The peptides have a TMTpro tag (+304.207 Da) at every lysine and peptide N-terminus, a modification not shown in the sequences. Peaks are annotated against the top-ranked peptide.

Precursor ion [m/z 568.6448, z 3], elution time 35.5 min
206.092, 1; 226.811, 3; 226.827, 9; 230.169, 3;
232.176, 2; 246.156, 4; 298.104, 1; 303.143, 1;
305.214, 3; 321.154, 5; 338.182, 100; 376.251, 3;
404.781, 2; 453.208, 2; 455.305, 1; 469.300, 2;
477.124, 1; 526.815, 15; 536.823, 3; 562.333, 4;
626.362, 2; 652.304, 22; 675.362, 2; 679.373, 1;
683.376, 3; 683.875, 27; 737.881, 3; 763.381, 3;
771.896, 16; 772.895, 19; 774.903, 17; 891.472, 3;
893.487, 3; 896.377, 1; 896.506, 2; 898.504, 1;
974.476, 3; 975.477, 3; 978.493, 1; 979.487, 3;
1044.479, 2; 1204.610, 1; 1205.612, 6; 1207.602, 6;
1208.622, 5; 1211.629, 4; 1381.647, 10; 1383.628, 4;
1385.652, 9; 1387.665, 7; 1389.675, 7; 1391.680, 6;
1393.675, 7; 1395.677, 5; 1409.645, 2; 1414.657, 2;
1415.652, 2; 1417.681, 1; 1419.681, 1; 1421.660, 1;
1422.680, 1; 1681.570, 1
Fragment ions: 305.21 cleaved tag, 321.15 y2-17, 338.18 y2, 376.25 b1, 404.78 b2^2+, 453.21 y3, 469.30 b3^2+, 526.82 b4^2+, 562.33 b5^2+, 626.36 b6^2+, 652.30 y5, 675.36 b7-17^2+, 683.88 b7^2+, 896.38 y7
Ranking:
* AKEDAQDYR - almost certain
Modified residues: only the fixed ones; Monoisotopic mass: 1702.9135 Da; Precursor mass error: -0.6 ppm; Species: Bdellovibrio bacteriovorus; Observed mass: 1702.913 Da

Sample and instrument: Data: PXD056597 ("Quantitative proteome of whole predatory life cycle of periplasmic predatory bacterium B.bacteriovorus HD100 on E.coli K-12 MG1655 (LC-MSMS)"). The sample was taken from Bdellovibrio bacteriovorus HD100. The sample: strain: HD100 and K-12 MG1655; material: cell pellet; genotype: wild type; medium: Ca/HEPES buffer. The protease used was trypsin. MS/MS acquired on Orbitrap Fusion Lumos.